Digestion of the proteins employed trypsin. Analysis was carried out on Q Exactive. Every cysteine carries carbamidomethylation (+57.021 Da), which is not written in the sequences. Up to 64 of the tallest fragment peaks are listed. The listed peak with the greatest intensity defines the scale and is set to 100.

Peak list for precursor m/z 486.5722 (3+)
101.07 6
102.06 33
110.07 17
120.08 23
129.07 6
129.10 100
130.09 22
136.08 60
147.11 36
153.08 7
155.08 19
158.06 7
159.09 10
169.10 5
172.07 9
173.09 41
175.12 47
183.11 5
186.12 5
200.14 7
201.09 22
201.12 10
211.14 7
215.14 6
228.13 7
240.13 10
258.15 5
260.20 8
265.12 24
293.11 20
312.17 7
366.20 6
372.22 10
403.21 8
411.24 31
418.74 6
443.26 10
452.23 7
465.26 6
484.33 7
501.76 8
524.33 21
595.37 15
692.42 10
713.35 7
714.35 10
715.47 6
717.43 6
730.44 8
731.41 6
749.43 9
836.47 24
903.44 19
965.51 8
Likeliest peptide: AEYEESGPAIVHR
Assignment confidence: 0.99
Lower-ranked matches: nothing close
Mods: none
Molecular formula: C63H96N18O22
Calculated monoisotopic mass: 1456.6947 Da
Precursor mass error: +0.1 ppm
Explained intensity: 42%
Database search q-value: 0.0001
Observed mass: 1456.695 Da
Order not fixed by the main ion series: A1-E2, Y3-E4
What each peak is:
m/z 175.12: y1
m/z 312.17: y2
m/z 411.24: y3
m/z 524.33: y4
m/z 595.37: y5
m/z 692.42: y6
m/z 749.43: y7
m/z 836.47: y8
m/z 418.74: y8²⁺
m/z 965.51: y9
m/z 201.09: b2
m/z 173.09: a2
m/z 102.06: imm. E
m/z 110.07: imm. H
m/z 136.08: imm. Y